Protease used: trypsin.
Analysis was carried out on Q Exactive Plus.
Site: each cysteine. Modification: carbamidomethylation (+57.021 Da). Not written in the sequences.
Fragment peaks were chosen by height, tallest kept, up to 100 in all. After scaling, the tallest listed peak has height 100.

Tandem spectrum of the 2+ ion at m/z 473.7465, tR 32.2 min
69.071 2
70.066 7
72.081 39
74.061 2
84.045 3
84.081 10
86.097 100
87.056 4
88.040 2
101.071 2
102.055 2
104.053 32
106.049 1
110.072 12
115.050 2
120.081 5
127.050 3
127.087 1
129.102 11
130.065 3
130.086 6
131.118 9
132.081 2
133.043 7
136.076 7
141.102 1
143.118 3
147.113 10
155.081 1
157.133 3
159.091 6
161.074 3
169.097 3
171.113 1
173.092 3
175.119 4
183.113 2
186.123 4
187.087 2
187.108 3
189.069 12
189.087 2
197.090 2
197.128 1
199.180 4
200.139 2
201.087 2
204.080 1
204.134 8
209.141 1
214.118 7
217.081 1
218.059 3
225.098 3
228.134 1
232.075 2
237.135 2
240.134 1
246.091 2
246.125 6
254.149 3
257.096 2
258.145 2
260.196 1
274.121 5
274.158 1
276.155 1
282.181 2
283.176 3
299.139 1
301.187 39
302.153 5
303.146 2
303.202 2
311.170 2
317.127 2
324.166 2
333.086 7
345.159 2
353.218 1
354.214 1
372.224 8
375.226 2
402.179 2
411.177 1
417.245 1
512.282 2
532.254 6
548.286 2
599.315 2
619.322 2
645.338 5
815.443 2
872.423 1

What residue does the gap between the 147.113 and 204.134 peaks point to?
The spacing comes out at 57.021. That corresponds to glycine (G), residue mass 57.021.

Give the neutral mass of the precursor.
A neutral mass of 945.478 Da follows from (m/z − 1.00728) × 2.

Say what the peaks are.
  147.113 y1 +K
  204.134 y2 +G
  301.187 y3 +P
  372.224 y4 +A
  532.254 y5 +C
  645.338 y6 +I
  815.443 y8 +GI
  189.069 b2 +MG
  302.153 b3 +I
  129.102 y1-H2O
  130.086 y1-NH3
  186.123 y2-H2O
  187.108 y2-NH3
  283.176 y3-H2O
  354.214 y4-H2O
  161.074 a2
  274.158 a3
  127.087 internal PG-CO
  141.102 internal AP-CO
  143.118 internal GI-CO
  155.081 internal PG
  169.097 internal AP
  171.113 internal GI
  204.080 internal CA-CO
  232.075 internal CA
  345.159 internal ICA
  70.066 immonium P
  84.081 immonium K-NH3
  86.097 immonium L/I
  104.053 immonium M
  133.043 immonium C(cam)

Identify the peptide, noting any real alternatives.
MGIICAPGK - high
Another precursor seems to contribute: LCGDVSWSHVEK, charge 3, m/z 472.89; its peaks: b2 274.121, y2 276.155, y3 375.226, y4 512.282, y5 599.315, y7 872.423